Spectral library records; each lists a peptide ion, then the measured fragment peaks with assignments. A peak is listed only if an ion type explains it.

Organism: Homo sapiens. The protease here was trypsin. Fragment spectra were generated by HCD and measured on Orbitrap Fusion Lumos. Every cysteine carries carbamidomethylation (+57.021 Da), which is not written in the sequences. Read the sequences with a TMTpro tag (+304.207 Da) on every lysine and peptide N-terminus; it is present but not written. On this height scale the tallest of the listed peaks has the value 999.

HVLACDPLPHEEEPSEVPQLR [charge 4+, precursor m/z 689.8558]
110.071	81	Imm-H
175.119	88	y1
207.124	78	int. PH-CO
221.640	272	b1^2
226.118	55	int. PQ
235.119	259	int. PH
271.175	349	b2^2
276.064	79	int. CD
327.716	279	b3^2
347.102	83	int. ACD
363.235	166	b4^2
364.161	79	int. PHE
414.278	118	a1
442.273	999	b1
493.203	81	int. PHEE
496.288	60	y4-NH3
500.764	258	b6^2
513.314	593	y4
513.346	63	a2
541.342	491	b2
549.290	54	b7^2
612.383	181	y5
622.246	173	int. PHEEE
654.426	124	b3
725.351	59	y12^2
725.463	96	b4
741.425	82	y6
773.878	174	y13^2
828.457	105	y7
878.946	70	y15^2
925.509	554	y8
1000.519	131	b6
1054.550	112	y9
1183.594	147	y10
1184.596	156	y10 isotope
1210.656	68	b8
1312.637	161	y11
1313.639	208	y11 isotope
1449.693	50	y12
1546.747	143	y13
1547.750	247	y13 isotope
Est. probability: 99%

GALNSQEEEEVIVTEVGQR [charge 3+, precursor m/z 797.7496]
175.119	247	y1
216.098	113	int. SQ
231.097	119	int. TE
241.082	500	int. EE-H2O
258.108	154	int. QE
259.092	658	int. EE
303.177	78	y2
345.140	95	int. SQE
360.199	316	y3
370.124	278	int. EEE-H2O
388.135	218	int. EEE
433.273	532	b2
459.267	416	y4
546.357	716	b3
588.310	297	y5
660.400	758	b4
689.357	757	y6
729.421	102	b5-H2O
747.432	325	b5
788.425	911	y7
875.490	527	b6
901.509	937	y8
902.511	999	y8 isotope
987.508	94	b7-NH3
1000.576	402	y9
1001.579	480	y9 isotope
1004.531	486	b7
1129.619	208	y10
1133.574	208	b8
1134.578	239	b8 isotope
1258.659	126	y11
1387.700	89	y12
1388.705	134	y12 isotope
1389.708	145	y12 2nd isotope
1391.661	128	b10
Est. probability: 99%

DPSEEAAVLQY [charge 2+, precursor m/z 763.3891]
182.081	49	y1
185.165	52	int. VL-CO
213.160	34	int. VL
241.082	26	int. EE-H2O
242.150	270	int. LQ
259.092	96	int. EE
292.129	367	y2-H2O
293.113	271	y2-NH3
310.140	105	y2
406.197	38	y3-NH3
420.241	506	b1
423.224	35	y3
443.177	33	int. PSEE
517.294	60	b2
585.251	35	int. PSEEAA
586.316	76	b3-H2O
604.326	193	b3
715.358	48	b4-H2O
733.369	449	b4
834.417	31	a5
862.411	420	b5
905.453	30	a6
933.448	401	b6
976.490	62	a7
986.474	34	b7-H2O
1004.485	999	b7
1075.558	58	a8
1103.553	396	b8
1216.637	72	b9
Est. probability: 99%

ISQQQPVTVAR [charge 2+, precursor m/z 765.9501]
175.119	279	y1
229.129	78	y2-NH3
246.156	72	y2
280.165	125	int. PVT-H2O
298.176	105	int. PVT
305.214	204	cleaved tag
345.224	60	y3
390.303	198	a1
418.298	583	b1
446.272	88	y4
505.331	139	b2
625.365	63	y6-NH3
633.389	129	b3
642.393	328	y6
756.945	98	parent-H2O^2
757.437	225	parent-NH3^2
761.448	301	b4
770.451	131	y7
861.512	65	a5
889.507	501	b5
898.511	116	y8
1026.569	153	y9
1085.628	84	b7
1113.600	999	y10
Est. probability: 99%

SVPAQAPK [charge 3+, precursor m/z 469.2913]
141.102	56	int. PA-CO
169.097	63	int. PA
172.108	23	int. AQ-CO
200.103	21	int. AQ
274.690	397	y2^2
297.155	168	int. PAQ
305.214	52	cleaved tag
310.208	12	y3^2
368.192	13	int. PAQA
374.236	31	y4^2
392.246	237	b1
451.320	363	y1
463.320	121	a2
473.304	96	b2-H2O
491.315	999	b2
548.372	749	y2
588.367	19	b3
619.409	78	y3
631.410	74	a4
659.404	405	b4
730.441	18	y4-NH3
759.467	27	a5
787.462	89	b5
830.500	16	a6
858.499	24	b6
Est. probability: 90%

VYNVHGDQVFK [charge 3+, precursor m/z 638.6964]
110.071	913	Imm-H
195.087	82	int. HG
305.214	193	cleaved tag
310.114	137	int. HGD
376.288	149	a1
404.283	369	b1
451.320	733	y1
459.262	231	b5^2
545.286	547	b7^2
567.346	244	b2
567.815	173	y7^2
598.388	929	y2
609.315	410	b8^2
633.025	93	parent-NH3^3
653.394	95	a3
658.849	97	b9^2
681.389	944	b3
697.456	277	y3
752.462	215	a4
780.456	999	b4
808.489	126	y4-NH3
825.514	174	y4
940.541	99	y5
997.562	399	y6
1089.562	82	b7
1134.619	121	y7
1135.623	138	y7 isotope
Est. probability: 99%